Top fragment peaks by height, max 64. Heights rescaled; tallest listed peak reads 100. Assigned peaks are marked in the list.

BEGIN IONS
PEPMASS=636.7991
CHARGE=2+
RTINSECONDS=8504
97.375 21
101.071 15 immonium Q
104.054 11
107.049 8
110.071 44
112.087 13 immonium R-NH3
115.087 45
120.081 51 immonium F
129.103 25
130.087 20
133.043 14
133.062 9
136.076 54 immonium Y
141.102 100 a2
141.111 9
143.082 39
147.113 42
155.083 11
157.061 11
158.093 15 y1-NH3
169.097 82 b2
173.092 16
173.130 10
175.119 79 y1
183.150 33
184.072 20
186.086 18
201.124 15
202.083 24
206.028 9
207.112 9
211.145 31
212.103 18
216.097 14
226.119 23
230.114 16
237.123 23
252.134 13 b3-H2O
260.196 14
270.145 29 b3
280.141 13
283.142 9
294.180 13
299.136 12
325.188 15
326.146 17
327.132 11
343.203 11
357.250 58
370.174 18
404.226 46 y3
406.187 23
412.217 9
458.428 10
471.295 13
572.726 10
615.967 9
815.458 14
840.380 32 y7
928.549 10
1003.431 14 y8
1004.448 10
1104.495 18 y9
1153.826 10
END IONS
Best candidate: PATYSSFDTQR - high
Mods: none
Calculated mass: 1271.5782 Da
Precursor mass error: +4.3 ppm
Share of listed intensity explained: 38%
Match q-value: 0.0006
Protein match: Uncharacterized protein (CHLRE_06g283100v5, A8J250)
Position in protein: 120-130
Taxon: Chlamydomonas reinhardtii
Measured neutral mass: 1271.584 Da
Termini: one end was not made by the enzyme
Residues whose order the peaks leave open: P1-A2, S5-D8, T9-Q10

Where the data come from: Derived from Chlamydomonas reinhardtii. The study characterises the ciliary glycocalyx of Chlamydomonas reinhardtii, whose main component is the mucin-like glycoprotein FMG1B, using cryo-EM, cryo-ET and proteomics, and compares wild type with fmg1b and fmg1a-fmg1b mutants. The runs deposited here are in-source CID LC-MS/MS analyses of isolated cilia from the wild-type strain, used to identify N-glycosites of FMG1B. Sample conditions: strain: M32; genotype: wild type; material: isolated cilia. Proteins were cut into peptides with trypsin. Acquisition: HCD on Q Exactive HF.